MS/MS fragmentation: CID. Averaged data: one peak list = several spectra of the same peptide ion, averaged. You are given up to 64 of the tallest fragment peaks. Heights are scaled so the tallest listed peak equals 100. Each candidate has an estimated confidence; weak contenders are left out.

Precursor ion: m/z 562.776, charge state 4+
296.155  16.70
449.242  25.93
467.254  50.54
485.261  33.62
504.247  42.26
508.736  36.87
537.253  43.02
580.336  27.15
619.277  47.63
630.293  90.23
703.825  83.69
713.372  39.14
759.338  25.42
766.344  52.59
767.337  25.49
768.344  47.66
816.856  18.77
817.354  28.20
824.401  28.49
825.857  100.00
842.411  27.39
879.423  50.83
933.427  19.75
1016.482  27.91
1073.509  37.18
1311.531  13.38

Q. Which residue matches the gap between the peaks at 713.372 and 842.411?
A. The peaks are 129.039 apart, matching glutamate (E) with residue mass 129.043.

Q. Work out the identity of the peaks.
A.
504.247  y4
619.277  y5 +D
766.344  y6 +F
879.423  y7 +L
1016.482  y8 +H
508.736  y8 2+
1073.509  y9 +G
537.253  y9 2+
630.293  y10 2+ +W
703.825  y11 2+ +F
768.344  y12 2+ +E
825.857  y13 2+ +D
485.261  b5
713.372  b7 +LD
842.411  b8 +E
759.338  y12-H2O 2+
816.856  y13-H2O 2+
817.354  y13-NH3 2+
296.155  b3-NH3
467.254  b5-H2O
580.336  b6-H2O
824.401  b8-H2O
767.337  y6 13C

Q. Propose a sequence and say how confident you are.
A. QLAATLDEFWGHLFDYHGK - near certain, 99%

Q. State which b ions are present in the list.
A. b5, b7 and b8.

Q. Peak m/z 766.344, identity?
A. m/z 766.344 represents y6, namely the last 6 residues (FDYHGK), charge 1+.

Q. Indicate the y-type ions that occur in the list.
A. y4, y5, y6, y7, y8, y9, y10, y11, y12 and y13.

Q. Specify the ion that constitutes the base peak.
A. The m/z 825.857 peak is y13 2+, meaning the last 13 residues (DEFWGHLFDYHGK), charge 2+.